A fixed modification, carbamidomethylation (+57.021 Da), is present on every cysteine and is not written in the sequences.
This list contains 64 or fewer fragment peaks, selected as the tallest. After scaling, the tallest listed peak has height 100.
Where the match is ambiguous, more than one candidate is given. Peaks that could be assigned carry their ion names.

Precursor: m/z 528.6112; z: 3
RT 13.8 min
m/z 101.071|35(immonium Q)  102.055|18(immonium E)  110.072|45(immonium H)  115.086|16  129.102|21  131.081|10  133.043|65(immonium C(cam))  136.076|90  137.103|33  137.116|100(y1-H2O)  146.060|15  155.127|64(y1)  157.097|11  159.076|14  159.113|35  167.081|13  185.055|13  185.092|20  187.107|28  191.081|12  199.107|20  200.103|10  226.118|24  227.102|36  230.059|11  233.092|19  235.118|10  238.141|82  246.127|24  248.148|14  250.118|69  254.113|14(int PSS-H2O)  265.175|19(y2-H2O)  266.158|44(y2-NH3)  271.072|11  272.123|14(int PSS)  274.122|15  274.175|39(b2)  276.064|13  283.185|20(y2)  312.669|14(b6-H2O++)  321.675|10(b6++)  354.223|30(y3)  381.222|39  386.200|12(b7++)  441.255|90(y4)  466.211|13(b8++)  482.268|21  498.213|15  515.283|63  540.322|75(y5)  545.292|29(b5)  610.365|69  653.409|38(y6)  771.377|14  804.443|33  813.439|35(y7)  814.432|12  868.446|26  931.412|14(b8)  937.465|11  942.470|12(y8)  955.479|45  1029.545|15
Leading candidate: K[Label:13C(6)15N(2)]HPSSPECLVSAQK[Label:13C(6)15N(2)] (prob. 0.99)
Elemental formula: C54[13C]12H110N16[15N]4O22S
Intensity explained: 45%
Bonds covered: 10 of 13
Species: Homo sapiens
Neutral mass: 1582.812 Da

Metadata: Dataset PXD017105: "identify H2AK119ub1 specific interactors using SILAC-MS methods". Sample organism: Homo sapiens. Recorded for this sample: strain: HEK293T; material: nuclear extract pull-down; extract: mononucleosome pull-down, in-gel digest; bait: H2AK119ub1 mononucleosome and unmodified H2A mononucleosome mixed. Proteins were subjected to digestion with trypsin. Fragmentation by HCD; spectra measured on Q Exactive.